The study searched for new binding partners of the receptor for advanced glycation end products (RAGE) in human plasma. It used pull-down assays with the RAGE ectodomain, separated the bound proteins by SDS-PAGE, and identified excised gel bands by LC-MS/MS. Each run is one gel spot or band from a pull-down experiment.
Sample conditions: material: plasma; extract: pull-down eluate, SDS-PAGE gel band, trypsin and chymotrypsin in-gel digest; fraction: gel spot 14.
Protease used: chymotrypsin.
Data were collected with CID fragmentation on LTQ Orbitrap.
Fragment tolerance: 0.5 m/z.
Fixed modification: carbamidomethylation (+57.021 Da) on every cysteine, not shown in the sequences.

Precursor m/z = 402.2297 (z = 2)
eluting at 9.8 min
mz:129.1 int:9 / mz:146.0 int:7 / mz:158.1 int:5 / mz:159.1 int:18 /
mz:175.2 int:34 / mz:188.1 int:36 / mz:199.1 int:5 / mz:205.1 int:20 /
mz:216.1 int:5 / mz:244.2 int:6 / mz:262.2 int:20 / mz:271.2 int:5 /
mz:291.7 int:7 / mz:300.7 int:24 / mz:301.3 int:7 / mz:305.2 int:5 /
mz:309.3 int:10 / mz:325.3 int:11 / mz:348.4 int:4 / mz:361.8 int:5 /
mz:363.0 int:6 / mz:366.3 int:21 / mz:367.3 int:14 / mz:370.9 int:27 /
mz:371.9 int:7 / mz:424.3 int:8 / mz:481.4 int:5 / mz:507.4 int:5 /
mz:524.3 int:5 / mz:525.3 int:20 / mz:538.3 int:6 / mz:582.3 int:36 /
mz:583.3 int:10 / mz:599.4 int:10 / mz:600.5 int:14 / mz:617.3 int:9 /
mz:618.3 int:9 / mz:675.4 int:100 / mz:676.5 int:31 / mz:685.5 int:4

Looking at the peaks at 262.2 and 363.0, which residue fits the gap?
A difference of 100.8 is observed; it matches threonine (T), residue mass 101.0.

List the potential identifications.
KGRVTGW 99%

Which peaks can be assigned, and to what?
y1 (205.1), y2 (262.2), y3 (363.0), y5 (618.3), y6 (675.4), b6 (599.4), y1-NH3 (188.1), y2-H2O (244.2), b3-NH3 (325.3), b4-NH3 (424.3), b5-H2O (524.3), b5-NH3 (525.3), b6-NH3 (582.3), a2 (158.1), y5-H2O++ or b6++ (300.7), imm(W) (159.1), b6-NH3 iso1 (583.3), y6 iso1 (676.5)

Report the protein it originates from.
Prothrombin (F2, P00734), residues 498 to 504 (not unique: other genes encoding it, 1).

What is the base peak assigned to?
The peak at m/z 675.4 belongs to y6, i.e. the last 6 residues (GRVTGW), charge 1+.

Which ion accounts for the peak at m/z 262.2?
m/z 262.2 is assigned as y2, that is, the last 2 residues (GW), charge 1+.

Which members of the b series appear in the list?
b6.